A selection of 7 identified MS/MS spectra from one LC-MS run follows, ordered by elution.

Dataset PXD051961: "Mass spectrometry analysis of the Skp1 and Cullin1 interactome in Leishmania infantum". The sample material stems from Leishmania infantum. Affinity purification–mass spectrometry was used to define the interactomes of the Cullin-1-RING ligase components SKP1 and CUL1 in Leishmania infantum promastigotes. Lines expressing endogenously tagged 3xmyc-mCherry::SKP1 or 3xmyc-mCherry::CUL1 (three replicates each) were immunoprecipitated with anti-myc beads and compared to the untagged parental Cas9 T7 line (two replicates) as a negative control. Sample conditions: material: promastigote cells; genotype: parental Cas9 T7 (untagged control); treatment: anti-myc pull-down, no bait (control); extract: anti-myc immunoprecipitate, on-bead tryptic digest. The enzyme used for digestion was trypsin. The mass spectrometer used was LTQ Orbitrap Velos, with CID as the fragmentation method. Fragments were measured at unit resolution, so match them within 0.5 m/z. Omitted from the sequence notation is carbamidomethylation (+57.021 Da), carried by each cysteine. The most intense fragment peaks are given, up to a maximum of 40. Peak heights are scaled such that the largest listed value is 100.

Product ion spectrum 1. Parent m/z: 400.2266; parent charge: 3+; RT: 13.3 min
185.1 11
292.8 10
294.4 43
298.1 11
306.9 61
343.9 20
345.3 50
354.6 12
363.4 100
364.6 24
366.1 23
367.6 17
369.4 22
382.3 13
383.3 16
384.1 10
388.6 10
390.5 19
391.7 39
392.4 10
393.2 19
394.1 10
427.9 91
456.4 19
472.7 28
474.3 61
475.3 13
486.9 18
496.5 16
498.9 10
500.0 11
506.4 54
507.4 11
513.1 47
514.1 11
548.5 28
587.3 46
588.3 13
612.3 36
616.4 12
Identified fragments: 345.3 is y3 +GIR | 474.3 is y4 +E | 587.3 is y5 +L | 294.4 is y5++ | 343.9 is y6++ +V | 612.3 is b7 | 306.9 is b7++ | 363.4 is b8++ +L | 427.9 is b9++ +E | 456.4 is b10++ +G | 513.1 is b11++ +I | 475.3 is y4 iso1 | 588.3 is y5 iso1
Likeliest peptide: RGNGGAVLEGIR, probability 0.90
Share of listed intensity explained: 56% | Bond coverage: 6 of 11 | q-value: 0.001 | Order taken from the database: R1-A6

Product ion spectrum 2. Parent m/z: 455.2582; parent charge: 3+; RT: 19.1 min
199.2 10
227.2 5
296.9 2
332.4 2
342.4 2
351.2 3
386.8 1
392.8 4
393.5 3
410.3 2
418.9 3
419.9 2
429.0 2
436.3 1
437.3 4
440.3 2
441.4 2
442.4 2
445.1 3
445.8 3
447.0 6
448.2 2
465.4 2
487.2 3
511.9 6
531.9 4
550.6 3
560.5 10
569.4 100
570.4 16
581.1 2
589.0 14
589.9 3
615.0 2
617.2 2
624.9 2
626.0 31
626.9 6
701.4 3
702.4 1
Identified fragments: 701.4 is y6 | 351.2 is y6++ | 511.9 is y9++ +LHA | 569.4 is y10++ +D | 626.0 is y11++ +I | 227.2 is b2 +II | 437.3 is b4-H2O | 199.2 is a2 | 702.4 is y6 iso1
Likeliest peptide: IIDLHAPTEQVK, probability 0.90
Share of listed intensity explained: 60% | Bond coverage: 4 of 11 | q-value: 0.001 | Order taken from the database: L4-A6, P7-K12

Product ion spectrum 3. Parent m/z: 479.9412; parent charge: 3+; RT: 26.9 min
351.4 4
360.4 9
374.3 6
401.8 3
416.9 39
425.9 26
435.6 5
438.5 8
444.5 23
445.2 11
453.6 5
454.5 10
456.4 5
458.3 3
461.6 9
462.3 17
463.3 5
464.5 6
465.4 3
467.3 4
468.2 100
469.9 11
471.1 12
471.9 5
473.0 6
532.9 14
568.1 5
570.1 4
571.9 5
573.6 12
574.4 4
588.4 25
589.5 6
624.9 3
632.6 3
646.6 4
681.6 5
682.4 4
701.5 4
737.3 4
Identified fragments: 374.3 is y3 +NIK | 588.4 is y5 +LT | 701.5 is y6 +I | 401.8 is y7++ +T | 737.3 is b8 | 425.9 is b9++ +I | 532.9 is b11++ +LT | 360.4 is b8-H2O++ | 416.9 is b9-H2O++ | 589.5 is y5 iso1
Likeliest peptide: HGAPSVSTILTNIK, probability 0.99
Share of listed intensity explained: 31% | Bond coverage: 4 of 13 | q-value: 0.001 | Order taken from the database: H1-S7, L10-T11, N12-K14

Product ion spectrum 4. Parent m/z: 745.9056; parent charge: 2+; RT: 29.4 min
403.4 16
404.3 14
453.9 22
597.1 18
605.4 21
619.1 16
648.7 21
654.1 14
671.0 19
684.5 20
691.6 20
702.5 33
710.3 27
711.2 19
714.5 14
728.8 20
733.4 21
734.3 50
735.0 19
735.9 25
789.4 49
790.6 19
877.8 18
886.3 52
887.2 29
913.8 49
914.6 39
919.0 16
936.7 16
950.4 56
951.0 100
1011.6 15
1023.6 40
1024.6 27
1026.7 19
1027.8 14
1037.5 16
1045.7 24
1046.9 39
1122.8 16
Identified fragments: 403.4 is y3 +VER | 789.4 is y7 | 936.7 is y8 +M(+15.99) | 1023.6 is y9 +S | 1122.8 is y10 +V | 654.1 is y12++ +AI | 710.3 is y13++ +L | 702.5 is b7 | 684.5 is b7-H2O | 1024.6 is y9 iso1
Likeliest peptide: ALAIVSM(+15.99)PAAFVER, probability 0.99
Share of listed intensity explained: 24% | Bond coverage: 7 of 13 | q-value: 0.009 | Order taken from the database: A3-I4, P8-F11, V12-R14

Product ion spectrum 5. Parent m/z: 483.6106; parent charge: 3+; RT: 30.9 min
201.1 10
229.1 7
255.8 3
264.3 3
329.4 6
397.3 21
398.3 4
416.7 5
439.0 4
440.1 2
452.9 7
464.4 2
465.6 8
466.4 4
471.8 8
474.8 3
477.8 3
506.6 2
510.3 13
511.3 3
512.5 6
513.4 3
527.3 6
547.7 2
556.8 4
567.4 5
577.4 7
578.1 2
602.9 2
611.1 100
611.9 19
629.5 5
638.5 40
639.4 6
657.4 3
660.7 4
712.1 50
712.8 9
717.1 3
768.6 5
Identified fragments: 527.3 is y5 | 567.4 is y10++ | 611.1 is y11++ +S | 201.1 is a2 | 510.3 is b9++ or y5-NH3
Likeliest peptide: DLSSKPFFPALVK, probability 0.90
Share of listed intensity explained: 33% | Bond coverage: 3 of 12 | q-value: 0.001 | Order taken from the database: D1-L2, S4-F8, P9-K13

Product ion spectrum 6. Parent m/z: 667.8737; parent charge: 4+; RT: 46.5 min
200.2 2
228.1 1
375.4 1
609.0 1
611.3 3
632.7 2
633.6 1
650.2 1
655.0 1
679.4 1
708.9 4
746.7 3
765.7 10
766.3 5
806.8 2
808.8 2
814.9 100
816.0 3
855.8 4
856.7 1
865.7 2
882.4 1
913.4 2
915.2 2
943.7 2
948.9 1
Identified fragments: 806.8 is y16++ | 855.8 is y17++ +V | 708.9 is y21+++ | 746.7 is y22+++ +L | 765.7 is y23+++ +G | 814.9 is y24+++ +F
Likeliest peptide: NIFGLDLANVSALNLLHLAPGGHVGR, probability 0.90
Share of listed intensity explained: 78% | Bond coverage: 6 of 25 | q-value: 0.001 | Order taken from the database: N1-I2, D6-N9, S11-R26

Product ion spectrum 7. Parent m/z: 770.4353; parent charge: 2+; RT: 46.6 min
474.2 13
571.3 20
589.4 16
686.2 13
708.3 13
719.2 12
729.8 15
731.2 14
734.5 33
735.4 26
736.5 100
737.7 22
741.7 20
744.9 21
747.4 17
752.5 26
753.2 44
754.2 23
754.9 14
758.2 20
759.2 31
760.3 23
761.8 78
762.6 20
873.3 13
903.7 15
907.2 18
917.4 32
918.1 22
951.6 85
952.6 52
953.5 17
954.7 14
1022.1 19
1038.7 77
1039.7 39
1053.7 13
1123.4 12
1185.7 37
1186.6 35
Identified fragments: 951.6 is y9 | 1038.7 is y10 +S | 1185.7 is y11 +F | 589.4 is b6 | 571.3 is b6-H2O | 761.8 is p-H2O++ | 952.6 is y9 iso1 | 1039.7 is y10 iso1 | 1186.6 is y11 iso1
Likeliest peptide: LGALFSPGAFLTAFK, probability 0.90
Share of listed intensity explained: 39% | Bond coverage: 3 of 14 | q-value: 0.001 | Order taken from the database: L1-L4, P7-K15